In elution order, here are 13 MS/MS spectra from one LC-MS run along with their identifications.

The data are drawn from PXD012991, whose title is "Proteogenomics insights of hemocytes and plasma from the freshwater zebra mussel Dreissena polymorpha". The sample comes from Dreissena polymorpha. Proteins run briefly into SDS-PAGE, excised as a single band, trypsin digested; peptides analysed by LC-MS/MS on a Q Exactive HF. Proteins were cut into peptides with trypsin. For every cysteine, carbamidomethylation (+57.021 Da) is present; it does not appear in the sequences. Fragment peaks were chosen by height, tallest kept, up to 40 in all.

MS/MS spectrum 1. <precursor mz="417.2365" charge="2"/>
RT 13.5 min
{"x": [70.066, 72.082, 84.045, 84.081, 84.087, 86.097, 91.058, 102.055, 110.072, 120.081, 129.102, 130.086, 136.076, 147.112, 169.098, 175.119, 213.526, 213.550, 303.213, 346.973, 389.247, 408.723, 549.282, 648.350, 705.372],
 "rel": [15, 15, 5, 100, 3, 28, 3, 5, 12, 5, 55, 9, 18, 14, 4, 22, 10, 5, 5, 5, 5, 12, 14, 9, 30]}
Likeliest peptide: KGVCTLR
P(correct): 0.99
Runners-up: none close
Cleavages seen: 5 of 6 | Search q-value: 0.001 | Protein: RHD domain-containing protein (DPMN_096311, A0A9D4L9H9) | Species: Dreissena polymorpha
Annotation: 84.081 immonium K-NH3 | 705.372 y6 | 86.097 immonium L/I | 175.119 y1 | 72.082 immonium V | 549.282 y4 | 408.723 precursor-NH3++ | 648.350 y5 | 389.247 y3 | 169.098 b2-NH3

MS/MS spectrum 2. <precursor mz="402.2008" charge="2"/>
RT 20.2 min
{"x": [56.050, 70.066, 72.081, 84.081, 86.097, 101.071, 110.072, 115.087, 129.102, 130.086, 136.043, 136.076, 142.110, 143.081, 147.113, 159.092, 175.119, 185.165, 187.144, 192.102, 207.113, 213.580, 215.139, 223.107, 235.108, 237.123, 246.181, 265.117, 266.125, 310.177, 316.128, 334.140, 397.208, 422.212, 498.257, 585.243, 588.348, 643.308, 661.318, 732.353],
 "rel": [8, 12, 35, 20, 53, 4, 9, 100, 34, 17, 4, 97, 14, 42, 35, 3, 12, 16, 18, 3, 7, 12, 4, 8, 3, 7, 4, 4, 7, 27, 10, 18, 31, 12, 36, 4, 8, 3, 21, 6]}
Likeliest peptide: AAYTSYK
P(correct): 0.99
Runners-up: none close
Cleavages seen: 6 of 6 | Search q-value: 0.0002 | Protein: Sushi domain-containing protein (DPMN_100300, A0A9D4LH93) | Species: Dreissena polymorpha
Annotation: 115.087 a2 | 136.076 immonium Y | 143.081 b2 | 498.257 y4 | 147.113 y1 | 129.102 y1-H2O | 397.208 y3 | 310.177 y2 | 661.318 y5 | 84.081 immonium K-NH3 | 130.086 y1-NH3 | 237.123 int(YT-CO) | 207.113 int(AY-CO) | 732.353 y6 | 265.117 int(YT) | 235.108 int(AY) | 643.308 y5-H2O

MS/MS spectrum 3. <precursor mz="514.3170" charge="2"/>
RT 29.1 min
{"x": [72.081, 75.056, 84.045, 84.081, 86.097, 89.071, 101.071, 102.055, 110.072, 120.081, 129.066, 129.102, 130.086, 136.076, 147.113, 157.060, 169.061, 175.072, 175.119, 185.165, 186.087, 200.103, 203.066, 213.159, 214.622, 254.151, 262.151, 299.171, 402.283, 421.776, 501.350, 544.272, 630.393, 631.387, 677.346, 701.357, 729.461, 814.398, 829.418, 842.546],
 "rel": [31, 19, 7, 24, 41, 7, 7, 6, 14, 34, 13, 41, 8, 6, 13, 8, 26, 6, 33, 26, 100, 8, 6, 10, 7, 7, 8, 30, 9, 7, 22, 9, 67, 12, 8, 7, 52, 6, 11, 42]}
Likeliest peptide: GQLVEVVKR
P(correct): 0.99
Runners-up: none close
Cleavages seen: 6 of 8 | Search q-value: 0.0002 | Protein: Uncharacterized protein (DPMN_114026, A0A9D4KJ51) | Species: Dreissena polymorpha
Annotation: 186.087 b2 | 630.393 y5 | 729.461 y6 | 842.546 y7 | 86.097 immonium L/I | 175.119 y1 | 72.081 immonium V | 299.171 b3 | 169.061 b2-NH3 | 185.165 int(LV-CO) | 84.081 immonium K-NH3 | 501.350 y4 | 213.159 int(LV) | 402.283 y3 | 84.045 immonium E-H2O | 421.776 y7++ | 101.071 immonium Q | 102.055 immonium E

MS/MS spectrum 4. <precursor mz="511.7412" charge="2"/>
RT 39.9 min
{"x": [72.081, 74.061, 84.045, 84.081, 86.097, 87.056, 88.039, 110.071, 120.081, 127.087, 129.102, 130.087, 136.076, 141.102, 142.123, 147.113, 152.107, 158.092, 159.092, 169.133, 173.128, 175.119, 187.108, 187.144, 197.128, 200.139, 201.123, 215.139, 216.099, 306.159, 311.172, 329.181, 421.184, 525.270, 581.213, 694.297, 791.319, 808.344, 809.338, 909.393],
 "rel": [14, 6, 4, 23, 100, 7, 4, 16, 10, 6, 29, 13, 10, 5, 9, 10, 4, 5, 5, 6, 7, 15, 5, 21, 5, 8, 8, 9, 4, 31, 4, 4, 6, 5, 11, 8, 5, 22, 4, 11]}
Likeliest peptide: LTNLCDMR
P(correct): 0.99
Runners-up: none close
Cleavages seen: 7 of 7 | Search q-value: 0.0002 | Protein: VWFA domain-containing protein (DPMN_101876, A0A9D4LI89) | Species: Dreissena polymorpha
Annotation: 86.097 immonium L/I | 306.159 y2 | 808.344 y6 | 187.144 a2 | 175.119 y1 | 581.213 y4 | 909.393 y7 | 215.139 b2 | 694.297 y5 | 87.056 immonium N | 421.184 y3 | 74.061 immonium T | 197.128 b2-H2O | 791.319 y6-NH3 | 158.092 y1-NH3 | 216.099 int(TN) | 311.172 b3-H2O | 329.181 b3 | 88.039 immonium D

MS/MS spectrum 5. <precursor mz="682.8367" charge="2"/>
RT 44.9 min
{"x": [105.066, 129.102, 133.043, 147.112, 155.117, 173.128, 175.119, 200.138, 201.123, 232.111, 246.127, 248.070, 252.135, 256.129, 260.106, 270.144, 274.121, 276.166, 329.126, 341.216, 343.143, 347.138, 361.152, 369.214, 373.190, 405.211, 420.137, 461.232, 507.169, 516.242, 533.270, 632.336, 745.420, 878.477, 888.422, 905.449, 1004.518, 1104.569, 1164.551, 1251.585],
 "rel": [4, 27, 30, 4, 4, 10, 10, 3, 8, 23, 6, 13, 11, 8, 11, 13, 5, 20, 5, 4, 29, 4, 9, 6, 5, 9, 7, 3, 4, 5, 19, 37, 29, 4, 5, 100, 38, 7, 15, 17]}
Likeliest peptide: ISCVCIVQETR
P(correct): 0.99
Runners-up: none close
Cleavages seen: 10 of 10 | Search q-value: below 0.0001 | Protein: Transglutaminase-like domain-containing protein (DPMN_169876, A0A9D4DXB5) | Species: Dreissena polymorpha
Annotation: 905.449 y7 | 1004.518 y8 | 632.336 y5 | 133.043 immonium C(cam) | 745.420 y6 | 343.143 b3-H2O | 232.111 int(CV-CO) | 276.166 y2 | 533.270 y4 | 1251.585 y10 | 1164.551 y9 | 248.070 int(SC) | 260.106 int(CV) | 173.128 a2 | 175.119 y1 | 361.152 b3 | 405.211 y3 | 201.123 b2 | 420.137 int(CVC) | 246.127 int(CI-CO) | 373.190 int(VCI) | 274.121 int(CI) | 329.126 int(SCV-H2O) | 516.242 y4-NH3 | 888.422 y7-NH3 | 347.138 int(SCV) | 341.216 int(IVQ) | 507.169 int(SCVC)

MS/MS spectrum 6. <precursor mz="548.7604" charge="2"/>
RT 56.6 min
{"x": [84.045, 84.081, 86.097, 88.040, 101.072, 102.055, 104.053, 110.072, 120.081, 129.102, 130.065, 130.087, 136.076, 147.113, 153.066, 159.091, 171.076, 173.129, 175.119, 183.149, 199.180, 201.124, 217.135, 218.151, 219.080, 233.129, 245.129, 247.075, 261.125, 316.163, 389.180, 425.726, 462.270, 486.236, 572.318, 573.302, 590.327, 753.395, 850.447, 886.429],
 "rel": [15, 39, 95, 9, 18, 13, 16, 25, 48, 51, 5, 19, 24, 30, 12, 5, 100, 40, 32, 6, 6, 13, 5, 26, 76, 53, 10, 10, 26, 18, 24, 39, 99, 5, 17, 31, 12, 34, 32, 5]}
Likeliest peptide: DMPYQPFAK
P(correct): 0.99
Runners-up: none close
Cleavages seen: 6 of 8 | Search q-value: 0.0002 | Protein: Eukaryotic translation initiation factor 3 subunit D (DPMN_041389, A0A9D4CZB3) | Species: Dreissena polymorpha
Annotation: 462.270 y4 | 219.080 a2 | 233.129 int(PY-CO) | 129.102 y1-H2O | 120.081 immonium F | 84.081 immonium K-NH3 | 425.726 y7++ | 753.395 y6 | 850.447 y7 | 573.302 y5-NH3 | 147.113 y1 | 218.151 y2 | 261.125 int(PY) | 389.180 int(PYQ) | 136.076 immonium Y | 130.087 y1-NH3 | 101.072 immonium Q | 104.053 immonium M | 84.045 immonium Q-NH3 | 201.124 y2-NH3 | 590.327 y5 | 245.129 int(PF) | 247.075 b2 | 88.040 a1 | 217.135 int(PF-CO) | 486.236 int(PYQP)

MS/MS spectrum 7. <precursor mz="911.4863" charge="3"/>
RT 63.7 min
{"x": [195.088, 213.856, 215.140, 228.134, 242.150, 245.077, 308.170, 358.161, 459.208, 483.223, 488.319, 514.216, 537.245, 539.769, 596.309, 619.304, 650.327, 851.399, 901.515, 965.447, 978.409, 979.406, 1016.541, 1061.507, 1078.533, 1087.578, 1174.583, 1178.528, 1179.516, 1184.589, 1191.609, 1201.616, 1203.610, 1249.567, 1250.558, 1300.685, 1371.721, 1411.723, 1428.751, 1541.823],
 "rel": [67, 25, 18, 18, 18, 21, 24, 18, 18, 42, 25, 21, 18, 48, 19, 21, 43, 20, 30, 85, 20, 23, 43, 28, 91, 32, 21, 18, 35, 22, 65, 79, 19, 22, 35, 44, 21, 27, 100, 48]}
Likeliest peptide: GHLDNISNNLLIGAVNADNGEINKVK
P(correct): 0.99
Runners-up: none close
Cleavages seen: 16 of 25 | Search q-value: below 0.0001
Annotation: 1428.751 y14 | 1078.533 b10 | 965.447 b9 | 1201.616 y11 | 195.088 b2 | 1191.609 b11 | 539.769 b10++ | 1541.823 y15 | 1300.685 y12 | 650.327 b6 | 1016.541 y9 | 483.223 b9++ | 1087.578 y10 | 901.515 y8 | 1061.507 b10-NH3 | 1411.723 y14-NH3 | 488.319 y4 | 308.170 b3 | 1184.589 y11-NH3 | 1371.721 y13 | 1174.583 b11-NH3 | 851.399 b8 | 596.309 b11++ | 537.245 b5 | 228.134 int(NI) | 242.150 int(IGA)

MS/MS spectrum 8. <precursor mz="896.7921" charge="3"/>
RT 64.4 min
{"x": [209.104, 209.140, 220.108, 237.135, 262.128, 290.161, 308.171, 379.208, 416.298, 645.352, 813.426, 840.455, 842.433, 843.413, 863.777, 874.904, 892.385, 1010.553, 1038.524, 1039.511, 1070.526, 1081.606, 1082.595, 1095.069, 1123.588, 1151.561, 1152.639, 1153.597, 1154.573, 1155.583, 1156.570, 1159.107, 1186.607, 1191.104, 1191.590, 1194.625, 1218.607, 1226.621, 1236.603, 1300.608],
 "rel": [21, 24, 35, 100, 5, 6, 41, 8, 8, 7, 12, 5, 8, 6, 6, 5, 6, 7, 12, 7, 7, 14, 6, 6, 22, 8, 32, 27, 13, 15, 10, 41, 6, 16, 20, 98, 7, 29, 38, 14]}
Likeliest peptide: VHAAGLGLIRGEVDM[Oxidation]PNEFNIYTR
P(correct): 0.90
Runners-up: none close
Cleavages seen: 6 of 23 | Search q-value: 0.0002 | Protein: Uncharacterized protein (DPMN_118122, A0A9D4JN80) | Species: Dreissena polymorpha
Annotation: 237.135 b2 | 1194.625 y22-CH4SO++ | 308.171 b3 | 1159.107 y21-CH4SO++ | 1236.603 y10-CH4SO | 1226.621 y22++ | 209.140 a2 | 1123.588 y20-CH4SO++ | 1191.104 y21++ | 1155.583 y20++ | 1300.608 y10 | 1038.524 y18-CH4SO++ | 813.426 y6 | 379.208 b4 | 1070.526 y18++ | 290.161 b3-H2O

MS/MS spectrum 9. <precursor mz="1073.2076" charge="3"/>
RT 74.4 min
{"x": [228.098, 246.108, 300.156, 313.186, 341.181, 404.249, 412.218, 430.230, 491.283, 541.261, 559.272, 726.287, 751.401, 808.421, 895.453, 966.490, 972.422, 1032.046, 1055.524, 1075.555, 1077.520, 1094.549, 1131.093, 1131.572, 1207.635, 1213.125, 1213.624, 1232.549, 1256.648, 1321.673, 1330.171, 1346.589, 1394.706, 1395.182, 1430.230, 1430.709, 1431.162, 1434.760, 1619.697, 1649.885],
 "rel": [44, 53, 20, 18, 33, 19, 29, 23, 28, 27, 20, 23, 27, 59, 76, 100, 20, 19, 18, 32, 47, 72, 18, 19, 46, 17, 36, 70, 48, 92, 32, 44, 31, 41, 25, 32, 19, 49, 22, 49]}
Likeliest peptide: TGSLAEFSFQSGENISKLNIQASGPYSSVAK
P(correct): 0.99
Runners-up: none close
Cleavages seen: 19 of 30 | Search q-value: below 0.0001 | Protein: Jacalin-type lectin domain-containing protein (DPMN_032081, A0A9D4M163) | Species: Dreissena polymorpha
Annotation: 966.490 y10 | 1321.673 y13 | 895.453 y9 | 1094.549 y11 | 808.421 y8 | 246.108 b3 | 1434.760 y14 | 1649.885 y16 | 1256.648 y24++ | 1077.520 y11-NH3 | 1207.635 y12 | 228.098 b3-H2O | 1213.624 y23++ 13C | 341.181 b4-H2O | 1075.555 y21++ | 1330.171 y25++ | 1394.706 y26++ | 412.218 b5-H2O | 491.283 y5 | 751.401 y7 | 541.261 b6-H2O | 1430.230 y27++ | 430.230 b5 | 559.272 b6 | 1032.046 y20++ | 404.249 y4 | 313.186 int(IQA) | 1213.125 y23++

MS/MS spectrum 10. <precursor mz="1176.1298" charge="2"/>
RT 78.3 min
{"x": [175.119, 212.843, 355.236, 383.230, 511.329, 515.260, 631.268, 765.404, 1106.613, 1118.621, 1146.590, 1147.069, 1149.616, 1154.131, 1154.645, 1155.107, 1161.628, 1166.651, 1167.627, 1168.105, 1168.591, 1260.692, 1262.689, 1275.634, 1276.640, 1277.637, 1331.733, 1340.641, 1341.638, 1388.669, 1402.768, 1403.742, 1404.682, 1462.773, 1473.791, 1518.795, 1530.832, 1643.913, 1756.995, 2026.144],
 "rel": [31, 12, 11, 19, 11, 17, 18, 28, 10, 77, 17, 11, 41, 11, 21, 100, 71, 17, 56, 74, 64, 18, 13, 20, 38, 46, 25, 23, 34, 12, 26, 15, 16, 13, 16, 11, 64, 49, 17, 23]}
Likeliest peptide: DSNTNVQITVIPWIVRPNER
P(correct): 0.90
Runners-up: none close
Cleavages seen: 5 of 19 | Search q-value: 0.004 | Protein: Uncharacterized protein (DPMN_037632, A0A9D4MDX9) | Species: Dreissena polymorpha
Annotation: 1118.621 y19++ | 1168.591 b11-NH3 | 1167.627 precursor-NH3++ | 1149.616 y9-NH3 | 175.119 y1 | 631.268 b6 | 515.260 y4 | 1166.651 y9

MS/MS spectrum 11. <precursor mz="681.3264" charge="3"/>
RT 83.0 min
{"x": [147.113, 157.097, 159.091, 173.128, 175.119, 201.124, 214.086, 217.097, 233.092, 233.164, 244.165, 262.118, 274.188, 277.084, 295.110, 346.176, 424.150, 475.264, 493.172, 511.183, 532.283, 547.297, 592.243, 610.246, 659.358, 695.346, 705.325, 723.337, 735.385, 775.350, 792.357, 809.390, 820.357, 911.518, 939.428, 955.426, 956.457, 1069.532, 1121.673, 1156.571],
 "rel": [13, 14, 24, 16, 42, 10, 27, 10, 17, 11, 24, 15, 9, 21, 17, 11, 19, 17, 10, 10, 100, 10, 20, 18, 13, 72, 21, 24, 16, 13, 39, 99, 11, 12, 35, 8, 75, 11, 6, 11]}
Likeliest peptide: FM[Oxidation]ESVIYSLFNYGSNVR
P(correct): 0.99
Runners-up: none close
Cleavages seen: 14 of 16 | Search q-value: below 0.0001 | Protein: Ras GTPase-activating-like protein IQGAP1 (DPMN_106592, A0A9D4K591) | Species: Dreissena polymorpha
Annotation: 532.283 y5 | 809.390 y7 | 956.457 y8 | 695.346 y6 | 175.119 y1 | 792.357 y7-NH3 | 939.428 y8-NH3 | 723.337 b6 | 277.084 int(M[Oxidation]E) | 705.325 b6-H2O | 592.243 b5-H2O | 424.150 b3 | 610.246 b5 | 475.264 y4 | 295.110 b2 | 173.128 int(SL-CO) | 262.118 int(FN) | 1069.532 y9 | 1156.571 y10 | 493.172 b4-H2O | 511.183 b4 | 201.124 int(SL) | 274.188 y2 | 955.426 b8-H2O

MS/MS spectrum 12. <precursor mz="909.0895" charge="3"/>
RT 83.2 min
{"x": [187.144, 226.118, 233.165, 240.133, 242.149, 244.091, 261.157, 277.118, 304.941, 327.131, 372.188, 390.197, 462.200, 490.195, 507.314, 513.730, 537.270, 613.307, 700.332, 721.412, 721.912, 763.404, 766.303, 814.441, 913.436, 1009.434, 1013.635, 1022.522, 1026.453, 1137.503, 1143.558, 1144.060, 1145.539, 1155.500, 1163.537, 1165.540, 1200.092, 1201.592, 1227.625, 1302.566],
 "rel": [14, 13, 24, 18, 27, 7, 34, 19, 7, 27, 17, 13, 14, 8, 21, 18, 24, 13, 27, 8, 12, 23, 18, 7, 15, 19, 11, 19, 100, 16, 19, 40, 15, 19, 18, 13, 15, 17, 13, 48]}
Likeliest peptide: EKDPM[Oxidation]GFTLQFIFEPNDYFENK
P(correct): 0.90
Runners-up: none close
Cleavages seen: 8 of 21 | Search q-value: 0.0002 | Protein: Nucleosome assembly protein 1-like 1 (DPMN_000797, A0A9D4RQ98) | Species: Dreissena polymorpha
Annotation: 1026.453 y8 | 1302.566 y10 | 261.157 y2 | 242.149 int(LQ) | 700.332 y5 | 327.131 int(PND) | 537.270 y4 | 1009.434 y8-NH3 | 1155.500 y9 | 277.118 int(FE) | 766.303 int(PNDYFE) | 240.133 b2-H2O | 1163.537 b10 | 513.730 y8++ | 372.188 y3-H2O | 1145.539 b10-H2O | 390.197 y3 | 490.195 int(PNDY) | 244.091 int(EN)

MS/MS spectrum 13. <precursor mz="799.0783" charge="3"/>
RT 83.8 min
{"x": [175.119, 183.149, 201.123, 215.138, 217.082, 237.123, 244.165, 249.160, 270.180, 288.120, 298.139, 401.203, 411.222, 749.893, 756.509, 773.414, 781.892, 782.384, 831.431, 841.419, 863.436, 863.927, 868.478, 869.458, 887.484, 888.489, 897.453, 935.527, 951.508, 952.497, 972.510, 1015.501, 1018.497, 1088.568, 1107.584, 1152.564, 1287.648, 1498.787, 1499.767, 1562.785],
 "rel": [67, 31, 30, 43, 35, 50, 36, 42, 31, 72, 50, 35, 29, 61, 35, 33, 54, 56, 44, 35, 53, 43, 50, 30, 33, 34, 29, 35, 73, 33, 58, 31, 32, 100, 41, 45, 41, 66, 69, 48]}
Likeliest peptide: GVITDAIYPEAIHM[Oxidation]FATNLFR
P(correct): 0.90
Runners-up: none close
Cleavages seen: 7 of 20 | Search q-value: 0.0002 | Protein: Serine/threonine protein phosphatase 2A regulatory subunit (DPMN_096078, A0A9D4L8K3) | Species: Dreissena polymorpha
Annotation: 1088.568 y9-CH4SO | 951.508 y8-CH4SO | 288.120 int(TDA) | 175.119 y1 | 1498.787 y13-CH4SO | 749.893 y13-CH4SO++ | 781.892 y13++ | 863.436 y14++ | 298.139 int(PEA) | 868.478 y7 | 1562.785 y13 | 1152.564 y9 | 831.431 y14-CH4SO++ | 401.203 int(ITDA) | 270.180 b3 | 1015.501 y8 | 411.222 int(PEAI)